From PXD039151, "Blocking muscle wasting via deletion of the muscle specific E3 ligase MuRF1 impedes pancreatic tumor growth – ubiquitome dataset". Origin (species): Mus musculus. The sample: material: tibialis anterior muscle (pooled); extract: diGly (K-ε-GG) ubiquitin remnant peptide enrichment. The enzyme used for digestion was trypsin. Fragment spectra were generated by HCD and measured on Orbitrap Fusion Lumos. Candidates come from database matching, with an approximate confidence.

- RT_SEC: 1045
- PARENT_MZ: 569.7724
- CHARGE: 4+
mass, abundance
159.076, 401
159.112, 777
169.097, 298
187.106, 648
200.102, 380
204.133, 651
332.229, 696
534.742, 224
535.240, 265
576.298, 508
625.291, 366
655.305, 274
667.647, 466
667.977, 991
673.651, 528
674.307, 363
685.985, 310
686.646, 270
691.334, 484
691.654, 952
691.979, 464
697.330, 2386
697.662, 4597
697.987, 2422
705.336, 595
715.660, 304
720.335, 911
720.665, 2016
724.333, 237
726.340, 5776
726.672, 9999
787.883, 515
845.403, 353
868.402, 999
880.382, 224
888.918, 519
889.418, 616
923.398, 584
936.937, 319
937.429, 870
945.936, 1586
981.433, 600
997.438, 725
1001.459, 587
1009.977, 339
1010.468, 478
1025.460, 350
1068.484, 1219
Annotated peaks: {"204.133": "y2+", "332.229": "y3+", "576.298": "y5+", "705.336": "y6+", "868.402": "y7+", "997.438": "y8+", "1068.484": "y9+", "534.742": "y9++", "787.883": "y13++", "845.403": "y14++", "888.918": "y15++", "945.936": "y16++", "1009.977": "y17++", "673.651": "y17+++", "697.330": "y18+++", "726.340": "y19+++", "187.106": "b2+", "691.654": "b18+++", "936.937": "y16-H2O++", "937.429": "y16-NH3++", "1001.459": "y17-NH3++", "169.097": "b2-H2O+", "159.112": "a2+", "159.076": "internal SA", "200.102": "internal AQ", "535.240": "y9++ iso1", "697.662": "y18+++ iso1", "726.672": "y19+++ iso1", "889.418": "y15++ iso1"}
Likeliest peptide: VSAQNSDKSYKAEYEEDKGK 0.99
Matched intensity: 76%; Cleavages seen: 14 of 19; Source protein: Nebulin (Neb, A0A571BF58); Species: Mus musculus; Order not fixed by the main ion series: K8-K11, E16-D17, G19-K20